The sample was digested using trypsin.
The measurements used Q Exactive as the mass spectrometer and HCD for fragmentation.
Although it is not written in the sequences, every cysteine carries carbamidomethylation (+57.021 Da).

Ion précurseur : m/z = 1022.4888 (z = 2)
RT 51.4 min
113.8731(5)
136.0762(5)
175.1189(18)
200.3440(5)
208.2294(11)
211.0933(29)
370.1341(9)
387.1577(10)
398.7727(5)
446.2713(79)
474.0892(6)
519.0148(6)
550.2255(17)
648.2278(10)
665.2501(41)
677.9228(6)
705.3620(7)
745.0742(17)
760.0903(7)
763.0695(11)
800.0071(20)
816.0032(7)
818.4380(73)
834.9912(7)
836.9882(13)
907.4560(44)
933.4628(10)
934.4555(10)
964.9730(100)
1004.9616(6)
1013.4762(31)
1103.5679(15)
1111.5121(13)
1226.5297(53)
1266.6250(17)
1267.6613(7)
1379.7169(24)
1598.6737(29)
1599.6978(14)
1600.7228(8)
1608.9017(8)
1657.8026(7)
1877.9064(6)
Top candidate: DDRYDIYGLDIGSDAISR
Posterior probability: 0.99
PTMs: none; Chemical formula: C87H134N24O33; Calculated mass: 2042.9545 Da; Precursor mass error: +4.2 ppm; Intensity explained: 70%; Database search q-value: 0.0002; Observed mass: 2042.963 Da; Residues the ladder does not order: G8-L9, I11-D14, A15-S17
Peak labels:
136.0762  imm(Y)
175.1189  y1
370.1341  b3-NH3
387.1577  b3
446.2713  y4
550.2255  b4
648.2278  b5-NH3
665.2501  b5
818.4380  y8
907.4560  y16²⁺
933.4628  y9
964.9730  y17²⁺
1013.4762  p-H2O²⁺
1103.5679  y11
1111.5121  b9
1226.5297  b10
1266.6250  y12
1379.7169  y13
1657.8026  y15